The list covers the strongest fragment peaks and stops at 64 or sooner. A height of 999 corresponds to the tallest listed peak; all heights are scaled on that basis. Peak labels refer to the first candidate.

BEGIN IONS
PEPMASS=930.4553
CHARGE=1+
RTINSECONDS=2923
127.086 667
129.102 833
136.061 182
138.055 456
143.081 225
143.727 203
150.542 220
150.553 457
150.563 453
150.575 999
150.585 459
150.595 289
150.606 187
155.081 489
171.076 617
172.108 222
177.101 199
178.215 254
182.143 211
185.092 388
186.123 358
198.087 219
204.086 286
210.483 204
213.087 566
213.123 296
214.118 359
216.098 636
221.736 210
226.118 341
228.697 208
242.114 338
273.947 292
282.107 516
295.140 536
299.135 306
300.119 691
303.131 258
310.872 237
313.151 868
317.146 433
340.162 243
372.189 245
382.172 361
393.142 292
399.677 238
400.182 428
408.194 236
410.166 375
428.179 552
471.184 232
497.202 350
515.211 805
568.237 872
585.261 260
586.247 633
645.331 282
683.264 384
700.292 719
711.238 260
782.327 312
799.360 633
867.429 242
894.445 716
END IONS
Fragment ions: 185.092 a2; 213.087 b2; 295.140 internal PSQ-18; 300.119 b3; 303.131 internal SQS; 313.151 internal PSQ; 372.189 internal SANV; 400.182 a4; 410.166 b4-18; 428.179 b4; 497.202 b5-18; 515.211 b5; 568.237 b6-18; 585.261 internal PSQSAN; 586.247 b6; 683.264 b7-17; 700.292 b7; 782.327 b8-17; 799.360 b8
Putative peptide: DPSQSANVL
Confidence: 99%
Mods: none; Formula: C38H63N11O16; Mass error: +2.8 ppm; Explained intensity: 38%; Protein's organism: Staphylococcus aureus; Neutral mass: 929.448 Da; Order not fixed by the main ion series: D1-P2

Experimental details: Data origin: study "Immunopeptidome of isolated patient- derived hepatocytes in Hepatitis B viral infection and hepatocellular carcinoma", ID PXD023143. In terms of species, the sample is from Homo sapiens. Experimental condition: extract: HLA-I bound peptides (immunoprecipitation). Data were acquired on peptides that had not been treated with a protease. Instrument: Orbitrap Fusion Lumos (fragmentation by HCD).